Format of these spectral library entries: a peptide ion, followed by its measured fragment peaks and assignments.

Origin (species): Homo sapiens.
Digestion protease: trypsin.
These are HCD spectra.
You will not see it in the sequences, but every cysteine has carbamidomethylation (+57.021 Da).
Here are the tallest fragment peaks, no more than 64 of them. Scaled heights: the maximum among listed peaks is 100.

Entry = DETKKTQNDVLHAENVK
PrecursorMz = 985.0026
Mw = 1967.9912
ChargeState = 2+
|| mz || Relative intensity || Annotation ||
|| 129.1020 || 100.0 || y1-H2O ||
|| 147.1127 || 7.8 || y1 ||
|| 212.1388 || 17.0 || internal TK-H2O ||
|| 217.0817 || 10.7 || a2 ||
|| 230.1495 || 60.0 || internal TK ||
|| 245.0766 || 33.5 || b2 ||
|| 246.1808 || 9.1 || y2 ||
|| 257.1970 || 11.9 || internal KK ||
|| 307.1441 || 7.2 ||  ||
|| 315.1293 || 11.6 || internal AEN ||
|| 343.1955 || 9.3 || y3-NH3 ||
|| 346.1238 || 17.5 || b3 ||
|| 358.2448 || 8.5 || internal TKK ||
|| 360.2236 || 28.5 || y3 ||
|| 456.2093 || 11.8 || b4-H2O ||
|| 489.2657 || 27.9 || y4 ||
|| 551.2571 || 14.6 ||  ||
|| 560.3033 || 44.7 || y5 ||
|| 584.3023 || 14.9 || b5-H2O ||
|| 602.3126 || 25.1 || b5 ||
|| 664.3409 || 7.1 ||  ||
|| 680.3376 || 8.3 || y6-NH3 ||
|| 685.3508 || 8.3 || b6-H2O ||
|| 691.3539 || 7.6 ||  ||
|| 697.3612 || 54.5 || y6 ||
|| 703.3604 || 20.8 || b6 ||
|| 705.3537 || 9.9 || b12²⁺ ||
|| 740.8771 || 12.5 || b13²⁺ ||
|| 748.3978 || 11.0 || y13²⁺ ||
|| 805.3943 || 10.1 || b14²⁺ ||
|| 805.8952 || 12.1 || b14²⁺ 13C ||
|| 808.3959 || 8.4 ||  ||
|| 810.4460 || 24.5 || y7 ||
|| 812.4426 || 11.8 || y14²⁺ ||
|| 853.9080 || 10.7 || b15-NH3²⁺ ||
|| 862.4146 || 36.2 || b15²⁺ ||
|| 862.9058 || 25.1 ||  ||
|| 862.9694 || 11.3 || y15²⁺ ||
|| 898.4520 || 9.8 ||  ||
|| 909.5119 || 17.2 || y8 ||
|| 911.9493 || 15.0 || b16²⁺ ||
|| 912.4469 || 21.5 || b16²⁺ 13C ||
|| 927.4823 || 13.4 || y16²⁺ ||
|| 936.4863 || 7.0 ||  ||
|| 967.4840 || 7.2 ||  ||
|| 967.9838 || 12.1 ||  ||
|| 975.9957 || 16.6 || precursor-H2O²⁺ ||
|| 976.4921 || 39.7 || precursor-NH3²⁺ ||
|| 1060.4907 || 11.4 || b9 ||
|| 1138.5829 || 22.4 || y10 ||
|| 1159.5574 || 10.7 || b10 ||
|| 1221.5834 || 9.1 ||  ||
|| 1249.6155 || 16.2 || y11-NH3 ||
|| 1266.6400 || 19.8 || y11 ||
|| 1272.6427 || 21.0 || b11 ||
|| 1349.6831 || 15.0 || y12-H2O ||
|| 1350.6650 || 15.1 || y12-NH3 ||
|| 1367.6870 || 67.3 || y12 ||
|| 1409.6995 || 12.4 || b12 ||
|| 1478.7549 || 7.6 || y13-NH3 ||
|| 1480.7412 || 10.4 || b13 ||
|| 1481.7195 || 7.0 ||  ||
|| 1495.7876 || 32.9 || y13 ||
|| 1609.7646 || 12.4 ||  ||
How sure: 99%

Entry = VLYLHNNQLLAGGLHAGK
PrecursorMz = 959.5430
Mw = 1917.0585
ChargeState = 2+
|| mz || Relative intensity || Annotation ||
|| 110.0722 || 61.3 || imm. H ||
|| 136.0765 || 22.3 || imm. Y ||
|| 185.1662 || 20.0 || a2 ||
|| 209.1040 || 9.6 || internal HA ||
|| 213.1608 || 52.1 || b2 ||
|| 249.1619 || 7.1 ||  ||
|| 251.1518 || 17.9 || internal LH ||
|| 275.1727 || 29.1 || y3 ||
|| 331.2018 || 18.3 ||  ||
|| 365.1942 || 10.4 || internal LHN ||
|| 376.2255 || 100.0 || b3 ||
|| 412.2330 || 52.1 || y4 ||
|| 414.2180 || 8.9 || internal YLH ||
|| 436.2330 || 10.7 ||  ||
|| 461.3112 || 7.9 ||  ||
|| 468.2624 || 7.5 ||  ||
|| 489.3063 || 7.3 || b4 ||
|| 582.3433 || 10.5 || y6 ||
|| 598.3746 || 31.3 || a5 ||
|| 614.3245 || 7.3 ||  ||
|| 626.3704 || 42.8 || b5 ||
|| 639.3632 || 42.5 || y7 ||
|| 695.3945 || 7.5 ||  ||
|| 706.8814 || 23.1 || y14-NH3²⁺ ||
|| 707.3744 || 8.2 ||  ||
|| 710.3975 || 64.8 || y8 ||
|| 715.3865 || 39.6 || y14²⁺ ||
|| 715.8854 || 71.1 ||  ||
|| 720.3822 || 7.6 ||  ||
|| 740.4168 || 35.6 || b6 ||
|| 771.9343 || 19.2 || y15²⁺ ||
|| 772.4283 || 39.0 ||  ||
|| 808.9565 || 11.3 ||  ||
|| 822.4614 || 20.2 || b15²⁺ ||
|| 823.4789 || 46.8 || y9 ||
|| 844.9597 || 8.2 || y16-NH3²⁺ ||
|| 845.4536 || 10.9 ||  ||
|| 853.4667 || 25.0 || y16²⁺ ||
|| 853.9647 || 53.7 ||  ||
|| 855.4446 || 22.7 ||  ||
|| 857.9800 || 18.6 || b16²⁺ ||
|| 858.4771 || 35.9 || b16²⁺ 13C ||
|| 858.9663 || 8.6 ||  ||
|| 886.4918 || 9.3 || b17²⁺ ||
|| 895.9950 || 8.0 ||  ||
|| 936.5693 || 23.3 || y10 ||
|| 942.0278 || 10.1 ||  ||
|| 950.5314 || 10.9 || precursor-H2O²⁺ ||
|| 951.0295 || 86.4 || precursor-NH3²⁺ ||
|| 982.5210 || 7.1 || b8 ||
|| 1019.5403 || 8.4 ||  ||
|| 1047.5959 || 21.0 || y11-NH3 ||
|| 1064.6366 || 34.0 || y11 ||
|| 1095.5999 || 22.1 || b9 ||
|| 1178.6729 || 24.0 || y12 ||
|| 1179.6644 || 30.2 ||  ||
|| 1208.6830 || 24.6 || b10 ||
|| 1279.7247 || 20.3 || b11 ||
|| 1292.7118 || 50.3 || y13 ||
|| 1293.7101 || 72.0 || y13 13C ||
|| 1429.7848 || 50.1 || y14 ||
|| 1430.7655 || 54.8 ||  ||
|| 1506.8529 || 10.8 || b14 ||
|| 1507.8590 || 20.9 ||  ||
How sure: 99%

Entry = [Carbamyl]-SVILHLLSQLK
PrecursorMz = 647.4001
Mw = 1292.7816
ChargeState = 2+
|| mz || Relative intensity || Annotation ||
|| 120.0806 || 13.6 ||  ||
|| 129.1022 || 27.2 || y1-H2O ||
|| 130.0862 || 17.7 || y1-NH3 ||
|| 131.0451 || 5.1 || b1 ||
|| 147.1128 || 28.4 || y1 ||
|| 159.0917 || 7.7 ||  ||
|| 159.1128 || 12.7 ||  ||
|| 175.1189 || 8.0 ||  ||
|| 184.1081 || 5.9 ||  ||
|| 185.1647 || 4.7 ||  ||
|| 187.1077 || 10.9 ||  ||
|| 199.1805 || 6.9 || internal IL-CO ||
|| 212.1029 || 100.0 || b2-H2O ||
|| 216.0976 || 7.8 || internal SQ ||
|| 223.1552 || 10.6 || internal LH-CO ||
|| 225.0981 || 4.9 ||  ||
|| 227.1752 || 4.6 || internal IL ||
|| 230.1134 || 43.8 || b2 ||
|| 251.1501 || 32.5 || internal LH ||
|| 260.1967 || 22.3 || y2 ||
|| 300.1916 || 10.9 ||  ||
|| 315.2023 || 14.8 || a3 ||
|| 329.1817 || 9.3 || internal LSQ ||
|| 343.1974 || 66.3 || b3 ||
|| 346.2236 || 7.2 ||  ||
|| 364.2341 || 34.7 || internal ILH ||
|| 370.2447 || 5.4 || y3-H2O ||
|| 371.2285 || 6.6 || y3-NH3 ||
|| 388.2552 || 5.5 || y3 ||
|| 392.2284 || 4.9 ||  ||
|| 419.7604 || 42.8 || y7²⁺ ||
|| 433.2548 || 4.5 ||  ||
|| 442.2654 || 7.3 || internal LLSQ ||
|| 451.2658 || 5.8 || internal HLLS ||
|| 456.2811 || 15.0 || b4 ||
|| 475.2871 || 31.6 || y4 ||
|| 476.3033 || 14.0 || y8²⁺ ||
|| 477.3182 || 10.9 || internal ILHL ||
|| 532.8446 || 9.5 || y9²⁺ ||
|| 550.3339 || 5.7 ||  ||
|| 561.3134 || 6.8 ||  ||
|| 564.3503 || 4.5 ||  ||
|| 579.3246 || 13.2 ||  ||
|| 588.3712 || 40.2 || y5 ||
|| 593.3399 || 28.9 || b5 ||
|| 603.3206 || 10.0 ||  ||
|| 625.8948 || 9.2 ||  ||
|| 663.4179 || 6.8 ||  ||
|| 674.3984 || 5.8 ||  ||
|| 692.4087 || 22.2 ||  ||
|| 701.4550 || 46.5 || y6 ||
|| 706.4241 || 22.6 || b6 ||
|| 731.4159 || 7.4 ||  ||
|| 805.4938 || 10.9 ||  ||
|| 819.5087 || 14.9 || b7 ||
|| 838.5137 || 71.6 || y7 ||
|| 846.4404 || 6.7 ||  ||
|| 888.5313 || 8.2 || b8-H2O ||
|| 906.5421 || 6.5 || b8 ||
|| 945.5086 || 5.8 ||  ||
|| 951.5979 || 49.4 || y8 ||
|| 1016.5912 || 6.0 || b9-H2O ||
|| 1064.6816 || 16.4 || y9 ||
|| 1145.6274 || 5.0 ||  ||
How sure: 99%

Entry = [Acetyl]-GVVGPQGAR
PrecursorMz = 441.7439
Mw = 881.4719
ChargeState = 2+
|| mz || Relative intensity || Annotation ||
|| 110.0711 || 5.9 ||  ||
|| 115.0866 || 3.7 ||  ||
|| 127.0868 || 4.8 || internal GP-CO ||
|| 129.1023 || 10.6 || internal VG-CO ||
|| 130.0864 || 5.9 ||  ||
|| 136.0759 || 4.8 ||  ||
|| 143.1181 || 4.1 ||  ||
|| 147.1130 || 7.1 ||  ||
|| 153.1024 || 15.8 ||  ||
|| 155.0815 || 2.5 || internal GP ||
|| 157.0974 || 2.5 || internal VG ||
|| 158.0925 || 3.5 || y1-NH3 ||
|| 165.0545 || 2.3 ||  ||
|| 166.0614 || 3.4 ||  ||
|| 171.1130 || 94.6 || a2 ||
|| 175.1192 || 12.1 || y1 ||
|| 181.0972 || 8.6 || b2-H2O ||
|| 183.0764 || 2.5 ||  ||
|| 197.1037 || 4.1 ||  ||
|| 199.1079 || 35.5 || b2 ||
|| 204.1344 || 5.1 ||  ||
|| 207.1243 || 2.5 ||  ||
|| 208.0716 || 4.3 ||  ||
|| 212.1397 || 3.0 ||  ||
|| 225.0983 || 32.6 ||  ||
|| 226.1189 || 5.4 || internal PQ ||
|| 235.1187 || 2.3 ||  ||
|| 253.0933 || 3.2 ||  ||
|| 264.6483 || 22.4 || y5²⁺ ||
|| 267.1087 || 2.5 ||  ||
|| 283.1406 || 3.8 || internal GPQ ||
|| 293.1589 || 7.7 || y6²⁺ ||
|| 298.1763 || 3.6 || b3 ||
|| 303.1776 || 10.5 || y3 ||
|| 304.1770 || 3.2 ||  ||
|| 317.6744 || 3.6 ||  ||
|| 322.1511 || 3.9 ||  ||
|| 334.5089 || 3.8 ||  ||
|| 349.6739 || 2.3 ||  ||
|| 350.1457 || 2.4 ||  ||
|| 354.1409 || 20.6 ||  ||
|| 355.1723 || 2.6 ||  ||
|| 366.1991 || 3.5 ||  ||
|| 398.2009 || 4.3 ||  ||
|| 414.2107 || 4.5 || y4-NH3 ||
|| 425.1792 || 5.4 ||  ||
|| 431.2360 || 10.2 || y4 ||
|| 433.2539 || 2.3 ||  ||
|| 435.2346 || 5.3 ||  ||
|| 446.7261 || 3.1 ||  ||
|| 463.2296 || 6.3 ||  ||
|| 469.2599 || 6.2 ||  ||
|| 483.2565 || 2.7 ||  ||
|| 494.2358 || 2.8 ||  ||
|| 501.2584 || 5.6 ||  ||
|| 511.2627 || 5.1 || y5-NH3 ||
|| 528.2891 || 34.9 || y5 ||
|| 567.2997 || 2.4 ||  ||
|| 568.2845 || 10.2 || y6-NH3 ||
|| 577.2729 || 4.1 ||  ||
|| 585.3107 || 100.0 || y6 ||
|| 667.3520 || 4.4 || y7-NH3 ||
|| 684.3792 || 89.0 || y7 ||
|| 698.3378 || 2.8 ||  ||
How sure: 99%